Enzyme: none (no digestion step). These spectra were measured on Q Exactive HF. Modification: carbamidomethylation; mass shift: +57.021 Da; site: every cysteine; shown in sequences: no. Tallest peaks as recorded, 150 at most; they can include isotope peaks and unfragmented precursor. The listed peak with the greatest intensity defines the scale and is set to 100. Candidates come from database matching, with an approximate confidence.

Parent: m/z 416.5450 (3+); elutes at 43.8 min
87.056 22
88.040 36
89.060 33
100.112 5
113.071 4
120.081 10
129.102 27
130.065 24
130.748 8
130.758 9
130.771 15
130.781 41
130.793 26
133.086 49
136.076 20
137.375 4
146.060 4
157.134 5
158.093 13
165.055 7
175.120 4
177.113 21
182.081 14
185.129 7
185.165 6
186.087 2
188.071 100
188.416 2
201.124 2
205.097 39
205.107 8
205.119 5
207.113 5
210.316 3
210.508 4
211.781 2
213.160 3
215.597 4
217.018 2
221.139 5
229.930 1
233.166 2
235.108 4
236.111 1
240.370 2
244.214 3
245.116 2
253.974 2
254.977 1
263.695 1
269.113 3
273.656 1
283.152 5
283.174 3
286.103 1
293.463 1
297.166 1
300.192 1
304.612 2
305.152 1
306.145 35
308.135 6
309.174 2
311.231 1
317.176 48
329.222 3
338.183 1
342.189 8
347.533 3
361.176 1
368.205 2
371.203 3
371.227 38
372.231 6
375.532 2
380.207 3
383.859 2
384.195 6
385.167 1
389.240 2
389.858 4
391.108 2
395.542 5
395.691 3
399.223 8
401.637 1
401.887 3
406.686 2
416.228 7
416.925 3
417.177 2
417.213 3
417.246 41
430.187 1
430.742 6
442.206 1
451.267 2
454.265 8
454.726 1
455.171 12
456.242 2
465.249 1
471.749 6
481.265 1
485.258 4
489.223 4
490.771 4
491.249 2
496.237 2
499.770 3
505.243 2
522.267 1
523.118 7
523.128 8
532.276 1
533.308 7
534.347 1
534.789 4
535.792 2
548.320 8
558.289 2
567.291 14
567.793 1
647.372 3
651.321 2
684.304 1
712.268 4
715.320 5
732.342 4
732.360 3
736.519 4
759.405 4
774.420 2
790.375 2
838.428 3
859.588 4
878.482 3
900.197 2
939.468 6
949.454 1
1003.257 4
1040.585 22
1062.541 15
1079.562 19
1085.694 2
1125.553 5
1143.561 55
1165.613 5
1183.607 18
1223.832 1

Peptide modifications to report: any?
Yes, specifically oxidation on M4.

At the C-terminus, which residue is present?
W (tryptophan).

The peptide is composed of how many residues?
Residue count: 10.

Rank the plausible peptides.
NARM[Oxidation]PEKVTW, 99%

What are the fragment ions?
205.10: y1
306.15: y2
533.31: y4
759.41: y6
380.21: y6++
1062.54: y8
567.29: y9++
186.09: b2
342.19: b3
489.22: b4
245.12: b4++
715.32: b6
471.75: b8++
522.27: b9++
371.20: y6-H2O++
558.29: y9-H2O++
651.32: b6-CH4SO
878.48: b8-CH4SO
87.06: a1
158.09: a2
567.79: y9++ M+1